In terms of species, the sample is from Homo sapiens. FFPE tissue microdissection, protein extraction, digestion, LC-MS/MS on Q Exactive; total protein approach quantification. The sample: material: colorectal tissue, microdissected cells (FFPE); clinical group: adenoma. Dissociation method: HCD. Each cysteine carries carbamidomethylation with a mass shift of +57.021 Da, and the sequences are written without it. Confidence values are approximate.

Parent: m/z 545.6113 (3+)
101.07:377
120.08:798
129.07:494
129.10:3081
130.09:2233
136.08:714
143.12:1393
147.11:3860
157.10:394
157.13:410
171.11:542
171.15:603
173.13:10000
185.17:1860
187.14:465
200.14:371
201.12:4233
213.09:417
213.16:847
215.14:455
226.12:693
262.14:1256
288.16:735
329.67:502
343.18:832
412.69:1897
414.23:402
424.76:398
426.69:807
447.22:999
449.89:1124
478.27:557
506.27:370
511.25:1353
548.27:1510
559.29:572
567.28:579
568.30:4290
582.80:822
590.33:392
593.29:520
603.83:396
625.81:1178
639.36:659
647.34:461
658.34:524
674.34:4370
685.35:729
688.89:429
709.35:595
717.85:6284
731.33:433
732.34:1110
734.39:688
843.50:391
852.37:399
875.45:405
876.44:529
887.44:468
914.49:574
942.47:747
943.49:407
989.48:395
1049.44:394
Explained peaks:
147.11,y(1)+ +K
262.14,y(2)+ +D
447.22,y(5)+ +GGA
548.27,y(6)+ +T
647.34,y(7)+ +V
568.30,y(11)++
625.81,y(12)++ +D
674.34,y(13)++ +P
449.89,y(13)+++
717.85,y(14)++ +S
201.12,b(2)+ +SL
288.16,b(3)+ +S
129.10,y(1)-H2O+
130.09,y(1)-NH3+
559.29,y(11)-H2O++
709.35,y(14)-NH3++
173.13,a(2)+
129.07,internal GA
213.09,internal PD
101.07,Imm-Q
120.08,Imm-F
Top hit: SLSPDQRGFVTGGADK
How sure: 0.99
Elemental formula: C69H111N21O25 | Matched intensity: 64% | Bonds covered: 9 of 15 | From protein: WD repeat-containing protein 3 (WDR3, Q9UNX4) | Position in protein: 503-518 | Stretches of unproven order: S1-L2, Q6-F9, G12-A14